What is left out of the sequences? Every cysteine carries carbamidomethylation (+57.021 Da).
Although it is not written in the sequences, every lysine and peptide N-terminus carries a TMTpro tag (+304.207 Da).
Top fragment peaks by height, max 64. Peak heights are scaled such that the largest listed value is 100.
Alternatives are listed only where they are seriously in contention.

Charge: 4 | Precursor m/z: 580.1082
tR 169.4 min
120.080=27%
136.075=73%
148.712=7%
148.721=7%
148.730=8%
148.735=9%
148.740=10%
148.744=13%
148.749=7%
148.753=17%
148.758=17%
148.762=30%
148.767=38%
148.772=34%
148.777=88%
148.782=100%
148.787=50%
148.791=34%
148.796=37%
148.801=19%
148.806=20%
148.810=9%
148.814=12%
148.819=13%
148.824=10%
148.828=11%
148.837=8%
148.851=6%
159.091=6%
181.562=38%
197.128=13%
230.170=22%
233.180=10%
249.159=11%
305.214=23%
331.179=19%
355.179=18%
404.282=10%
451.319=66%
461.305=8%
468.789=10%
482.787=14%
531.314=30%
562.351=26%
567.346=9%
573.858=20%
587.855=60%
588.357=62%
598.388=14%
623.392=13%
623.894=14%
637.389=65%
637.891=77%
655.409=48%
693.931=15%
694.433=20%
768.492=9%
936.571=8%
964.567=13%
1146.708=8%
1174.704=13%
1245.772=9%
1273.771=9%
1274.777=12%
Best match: RWGFIPLVIYLGFK (confidence 99%)
Chemical formula: C104[13C]14H179N21[15N]4O22
Neutral mass: 2316.404 Da
Termini: one end was not made by the enzyme
Order taken from the database: R1-I5
Annotation:
  120.080 imm. F
  136.075 imm. Y
  159.091 imm. W
  305.214 intact tag
  451.319 y1
  482.787 b5^2
  531.314 b6^2
  587.855 b7^2
  588.357 b7^2 iso1
  598.388 y2
  637.389 b8^2
  637.891 b8^2 iso1
  655.409 y3
  693.931 b9^2
  694.433 b9^2 iso1
  768.492 y4
  936.571 a5
  964.567 b5
  1146.708 a7
  1174.704 b7
  1245.772 a8
  1273.771 b8
  1274.777 b8 iso1

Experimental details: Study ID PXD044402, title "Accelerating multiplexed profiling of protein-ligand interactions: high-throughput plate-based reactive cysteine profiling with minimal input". Sample from Homo sapiens. Recorded for this sample: strain: HEK293T; material: cell lysate; extract: DBIA-labelled cysteine peptides, streptavidin enrichment. The peptides result from digestion with trypsin. Instrument used: Orbitrap Eclipse. Fragmentation used: HCD.